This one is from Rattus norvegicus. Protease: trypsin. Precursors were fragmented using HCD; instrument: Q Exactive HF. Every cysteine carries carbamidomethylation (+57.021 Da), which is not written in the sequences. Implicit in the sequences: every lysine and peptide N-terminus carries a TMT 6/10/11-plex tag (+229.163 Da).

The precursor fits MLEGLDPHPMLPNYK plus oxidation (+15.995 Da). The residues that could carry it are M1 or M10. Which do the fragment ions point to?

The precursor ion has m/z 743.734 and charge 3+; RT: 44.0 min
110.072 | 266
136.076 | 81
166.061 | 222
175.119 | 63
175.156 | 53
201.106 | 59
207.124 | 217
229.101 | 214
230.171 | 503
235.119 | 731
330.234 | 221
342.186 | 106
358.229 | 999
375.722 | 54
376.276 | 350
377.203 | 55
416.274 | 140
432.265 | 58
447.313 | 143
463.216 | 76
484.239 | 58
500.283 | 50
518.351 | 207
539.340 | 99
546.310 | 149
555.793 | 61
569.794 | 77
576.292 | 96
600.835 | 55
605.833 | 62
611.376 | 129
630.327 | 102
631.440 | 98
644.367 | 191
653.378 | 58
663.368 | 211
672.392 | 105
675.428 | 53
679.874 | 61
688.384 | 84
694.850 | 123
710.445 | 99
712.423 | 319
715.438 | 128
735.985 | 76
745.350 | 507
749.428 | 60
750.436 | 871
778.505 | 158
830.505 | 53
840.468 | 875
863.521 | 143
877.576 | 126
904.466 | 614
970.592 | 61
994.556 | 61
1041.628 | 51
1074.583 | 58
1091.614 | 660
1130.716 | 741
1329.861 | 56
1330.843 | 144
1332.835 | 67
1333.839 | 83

M1 is the site: M[Oxidation]LEGLDPHPMLPNYK. It is M1, and not M10, that fits y9²⁺ at 663.368, b6 at 904.466 and y7 at 1091.614.

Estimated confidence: 0.99
Peak identities: 376.276 = y1, 539.340 = y2, 653.378 = y3, 750.436 = y4, 375.722 = y4²⁺, 863.521 = y5, 432.265 = y5²⁺, 994.556 = y6, 1091.614 = y7, 546.310 = y7²⁺, 663.368 = y9²⁺, 377.203 = b1, 904.466 = b6, 569.794 = b8²⁺, 1074.583 = y7-NH3, 840.468 = b6-CH4SO, 342.186 = internal-PML, 463.216 = internal-PHPM, 110.072 = immonium H, 136.076 = immonium Y, 230.171 = cleaved tag
Likely also present: QPGVVFIAAK (2+, m/z 744.47): 447.313 = y2, 518.351 = y3, 611.376 = b4, 710.445 = b5, 778.505 = y5, 877.576 = y6, 970.592 = b7, 1041.628 = b8, 1130.716 = y9